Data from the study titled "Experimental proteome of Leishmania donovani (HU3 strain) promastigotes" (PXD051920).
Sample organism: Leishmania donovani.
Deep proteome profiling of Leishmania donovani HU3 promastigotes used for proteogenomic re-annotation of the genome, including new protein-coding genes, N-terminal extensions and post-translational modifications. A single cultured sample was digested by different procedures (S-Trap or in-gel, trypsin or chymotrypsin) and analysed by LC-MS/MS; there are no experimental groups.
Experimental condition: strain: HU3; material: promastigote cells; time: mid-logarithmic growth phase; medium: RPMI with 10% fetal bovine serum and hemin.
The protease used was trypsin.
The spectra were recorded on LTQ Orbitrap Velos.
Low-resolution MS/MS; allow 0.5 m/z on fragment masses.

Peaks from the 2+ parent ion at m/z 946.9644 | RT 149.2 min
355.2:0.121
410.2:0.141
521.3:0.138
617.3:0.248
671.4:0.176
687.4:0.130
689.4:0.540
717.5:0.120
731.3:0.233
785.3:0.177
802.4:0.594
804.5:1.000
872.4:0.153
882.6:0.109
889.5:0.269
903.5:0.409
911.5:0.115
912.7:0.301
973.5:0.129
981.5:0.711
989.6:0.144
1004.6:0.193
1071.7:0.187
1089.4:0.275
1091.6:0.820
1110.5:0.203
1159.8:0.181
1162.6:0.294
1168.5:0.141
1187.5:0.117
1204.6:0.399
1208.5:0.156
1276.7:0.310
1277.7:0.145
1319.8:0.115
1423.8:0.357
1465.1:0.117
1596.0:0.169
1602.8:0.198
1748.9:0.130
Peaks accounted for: 804.5 is y(8); 1091.6 is y(11); 802.4 is b(8); 689.4 is y(7); 903.5 is y(9); 1204.6 is b(12); 1423.8 is y(14); 1276.7 is y(13); 1162.6 is y(12); 1089.4 is b(11); 889.5 is b(9) or y(18)^2; 617.3 is b(6); 731.3 is b(7); 1602.8 is b(16); 1004.6 is y(10); 1071.7 is b(11)-H2O; 785.3 is b(8)-NH3; 671.4 is y(7)-H2O; 872.4 is b(9)-NH3; 1277.7 is y(13)+i; 521.3 is y(5); 973.5 is b(10)-NH3; 1187.5 is b(12)-NH3
Proposed peptide: DPSGLFNASTVDPAMVSGK
ID confidence: high
Mods: none
Calculated monoisotopic mass: 1891.8986 Da
Precursor mass error: +8.3 ppm
Intensity explained: 70%
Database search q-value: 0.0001
Order taken from the database: D1-L5, P13-A14, M15-V16, S17-K19